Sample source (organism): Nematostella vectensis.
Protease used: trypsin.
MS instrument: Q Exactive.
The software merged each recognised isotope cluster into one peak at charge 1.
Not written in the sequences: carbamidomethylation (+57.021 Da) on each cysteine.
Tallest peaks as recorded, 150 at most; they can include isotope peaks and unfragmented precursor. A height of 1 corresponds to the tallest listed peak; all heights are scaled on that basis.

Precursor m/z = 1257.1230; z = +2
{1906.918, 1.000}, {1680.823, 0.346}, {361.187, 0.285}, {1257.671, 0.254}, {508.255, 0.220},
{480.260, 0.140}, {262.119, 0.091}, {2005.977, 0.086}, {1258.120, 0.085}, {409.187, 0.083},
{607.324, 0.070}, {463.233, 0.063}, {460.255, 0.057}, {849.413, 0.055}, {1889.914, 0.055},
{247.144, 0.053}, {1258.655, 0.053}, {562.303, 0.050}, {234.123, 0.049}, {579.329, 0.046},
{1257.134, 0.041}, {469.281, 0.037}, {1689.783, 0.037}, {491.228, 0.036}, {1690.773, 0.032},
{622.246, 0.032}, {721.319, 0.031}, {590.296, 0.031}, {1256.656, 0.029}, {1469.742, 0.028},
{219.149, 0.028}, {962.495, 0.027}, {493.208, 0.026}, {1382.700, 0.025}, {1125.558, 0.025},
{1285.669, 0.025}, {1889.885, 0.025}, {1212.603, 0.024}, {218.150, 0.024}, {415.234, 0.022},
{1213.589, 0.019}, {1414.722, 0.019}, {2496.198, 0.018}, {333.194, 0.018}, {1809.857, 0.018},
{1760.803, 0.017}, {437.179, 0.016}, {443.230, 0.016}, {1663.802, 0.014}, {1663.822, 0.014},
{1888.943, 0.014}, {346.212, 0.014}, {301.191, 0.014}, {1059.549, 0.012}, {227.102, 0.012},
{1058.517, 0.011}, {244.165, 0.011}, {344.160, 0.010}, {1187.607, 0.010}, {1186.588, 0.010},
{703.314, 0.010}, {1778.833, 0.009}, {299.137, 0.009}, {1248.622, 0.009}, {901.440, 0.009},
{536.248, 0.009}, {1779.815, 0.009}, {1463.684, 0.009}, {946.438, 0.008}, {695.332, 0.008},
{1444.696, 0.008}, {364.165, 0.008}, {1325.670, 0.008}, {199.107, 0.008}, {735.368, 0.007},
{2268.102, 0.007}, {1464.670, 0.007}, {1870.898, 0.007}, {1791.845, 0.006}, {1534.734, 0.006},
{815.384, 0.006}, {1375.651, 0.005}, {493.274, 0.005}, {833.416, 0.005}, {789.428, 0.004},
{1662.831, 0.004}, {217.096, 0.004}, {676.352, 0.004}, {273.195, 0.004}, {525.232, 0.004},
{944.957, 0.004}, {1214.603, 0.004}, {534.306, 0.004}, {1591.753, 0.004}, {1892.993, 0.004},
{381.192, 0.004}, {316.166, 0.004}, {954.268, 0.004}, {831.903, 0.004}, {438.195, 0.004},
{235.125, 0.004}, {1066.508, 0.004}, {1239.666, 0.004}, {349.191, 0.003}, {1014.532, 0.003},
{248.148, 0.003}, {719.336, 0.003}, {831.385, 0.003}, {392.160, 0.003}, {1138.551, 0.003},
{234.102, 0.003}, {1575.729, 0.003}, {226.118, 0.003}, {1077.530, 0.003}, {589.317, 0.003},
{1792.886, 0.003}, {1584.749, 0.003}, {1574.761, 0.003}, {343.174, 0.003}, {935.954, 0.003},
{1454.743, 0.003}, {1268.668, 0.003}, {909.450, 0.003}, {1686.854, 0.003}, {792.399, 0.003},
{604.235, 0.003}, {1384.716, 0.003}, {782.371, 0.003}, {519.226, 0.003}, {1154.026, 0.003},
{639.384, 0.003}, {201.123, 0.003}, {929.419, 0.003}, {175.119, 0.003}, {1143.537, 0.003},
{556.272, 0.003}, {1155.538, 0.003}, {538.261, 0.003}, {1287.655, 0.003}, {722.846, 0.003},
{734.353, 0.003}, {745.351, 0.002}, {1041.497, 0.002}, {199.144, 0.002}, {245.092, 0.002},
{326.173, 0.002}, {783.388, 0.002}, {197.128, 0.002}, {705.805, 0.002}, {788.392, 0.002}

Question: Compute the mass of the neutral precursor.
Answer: M = (m/z − 1.00728) × 2 = 2512.231 Da.

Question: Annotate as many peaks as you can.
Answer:
- 218.150: y2 +AK
- 493.208: y4 +CD
- 622.246: y5 +E
- 721.319: y6 +V
- 849.413: y7 +K
- 962.495: y8 +I
- 1125.558: y9 +Y
- 1212.603: y10 +S
- 1325.670: y11 +L
- 1382.700: y12 +G
- 1469.742: y13 +S
- 735.368: y13++
- 1680.823: y15 +PN
- 1809.857: y16 +E
- 1906.918: y17 +P
- 2005.977: y18 +V
- 247.144: b2 +VF
- 361.187: b3 +N
- 508.255: b4 +F
- 607.324: b5 +V
- 833.416: b7 +PE
- 201.123: y2-NH3
- 604.235: y5-H2O
- 703.314: y6-H2O
- 783.388: y14-H2O++
- 1662.831: y15-H2O
- 1663.802: y15-NH3
- 831.903: y15-H2O++
- 1791.845: y16-H2O
- 1889.885: y17-NH3
- 944.957: y17-H2O++
- 343.174: b3-H2O
- 344.160: b3-NH3
- 491.228: b4-NH3
- 589.317: b5-H2O
- 590.296: b5-NH3
- 1534.734: b14-NH3
- 219.149: a2
- 333.194: a3
- 480.260: a4
- 579.329: a5
- 1248.622: precursor-NH3++
- 197.128: int(VP)
- 199.107: int(PE-CO)
- 227.102: int(PE)
- 234.123: int(FN-CO)
- 262.119: int(FN)
- 299.137: int(PNS)
- 326.173: int(VPE)
- 409.187: int(FNF)
- 438.195: int(PEPN)
- 525.232: int(PEPNS)
- 556.272: int(PNSGLS)
- 235.125: int(FN-CO) 13C
- 248.148: b2 13C

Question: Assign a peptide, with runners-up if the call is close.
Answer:
1) VFNFVPEPNSGLSYIKVECDAK: 0.99